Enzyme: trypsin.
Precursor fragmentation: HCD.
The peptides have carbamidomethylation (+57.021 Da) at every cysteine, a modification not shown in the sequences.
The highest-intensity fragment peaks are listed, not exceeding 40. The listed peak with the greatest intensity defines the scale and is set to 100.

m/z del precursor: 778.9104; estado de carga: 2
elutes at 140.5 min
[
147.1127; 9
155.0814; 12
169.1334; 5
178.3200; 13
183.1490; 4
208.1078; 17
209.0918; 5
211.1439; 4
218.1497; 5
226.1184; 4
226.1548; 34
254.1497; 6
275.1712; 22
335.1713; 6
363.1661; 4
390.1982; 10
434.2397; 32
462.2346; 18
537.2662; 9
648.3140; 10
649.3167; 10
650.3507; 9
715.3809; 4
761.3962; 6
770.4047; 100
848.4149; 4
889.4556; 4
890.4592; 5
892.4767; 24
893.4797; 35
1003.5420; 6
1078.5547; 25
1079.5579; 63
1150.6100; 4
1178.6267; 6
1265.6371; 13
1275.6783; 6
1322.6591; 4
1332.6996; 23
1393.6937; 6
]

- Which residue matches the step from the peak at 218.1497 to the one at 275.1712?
  The residue matching the gap of 57.0215 is glycine (G), residue mass 57.0215.

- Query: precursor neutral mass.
  Applying (m/z − 1.00728) × 2 yields 1555.806 Da.

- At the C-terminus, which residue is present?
  Lysine, i.e. K.

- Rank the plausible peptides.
  QPGPVWIELFDGAK 99%

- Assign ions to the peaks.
  147.1127 (y1); 155.0814 (int(PG)); 208.1078 (b2-H2O); 209.0918 (b2-NH3); 218.1497 (y2); 226.1184 (b2); 254.1497 (int(GPV)); 275.1712 (y3); 363.1661 (b4-NH3); 390.1982 (y4); 462.2346 (b5-NH3); 537.2662 (y5); 648.3140 (b6-NH3); 650.3507 (y6); 761.3962 (b7-NH3); 889.4556 (b8-H2O); 892.4767 (y8); 1078.5547 (y9)

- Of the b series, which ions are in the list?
  b2.

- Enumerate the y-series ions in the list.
  y1, y2, y3, y4, y5, y6, y8 and y9.

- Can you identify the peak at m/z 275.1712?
  Identity of m/z 275.1712: y3 - the last 3 residues (GAK), charge 1+.